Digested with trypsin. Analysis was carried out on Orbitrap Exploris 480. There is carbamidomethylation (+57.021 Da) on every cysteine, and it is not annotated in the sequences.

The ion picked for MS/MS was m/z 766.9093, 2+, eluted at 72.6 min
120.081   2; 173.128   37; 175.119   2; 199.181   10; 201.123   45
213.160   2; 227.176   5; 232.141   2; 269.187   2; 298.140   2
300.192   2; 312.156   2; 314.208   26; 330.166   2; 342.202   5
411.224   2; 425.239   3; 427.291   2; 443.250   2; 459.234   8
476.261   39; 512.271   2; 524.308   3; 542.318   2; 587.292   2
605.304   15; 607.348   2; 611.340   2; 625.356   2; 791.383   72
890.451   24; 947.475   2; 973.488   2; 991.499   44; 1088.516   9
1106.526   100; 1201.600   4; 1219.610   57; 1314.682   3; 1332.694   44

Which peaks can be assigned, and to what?
imm. F (120.081), a2 (173.128), y1 (175.119), LI-CO internal (199.181), b2 (201.123), VL internal (213.160), LI internal (227.176), y2 (232.141), IDT-H2O internal (312.156), b3 (314.208), IDT internal (330.166), LID internal (342.202), b4 (427.291), LIDT internal (443.250), y4-NH3 (459.234), y4 (476.261), b5-H2O (524.308), b5 (542.318), y5-H2O (587.292), y5 (605.304), b6-H2O (625.356), y6 (791.383), y7 (890.451), y8-H2O (973.488), y8 (991.499), y9-H2O (1088.516), y9 (1106.526), y10-H2O (1201.600), y10 (1219.610), y11-H2O (1314.682), y11 (1332.694)

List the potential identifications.
- TVLIDTVWEPFGR: firm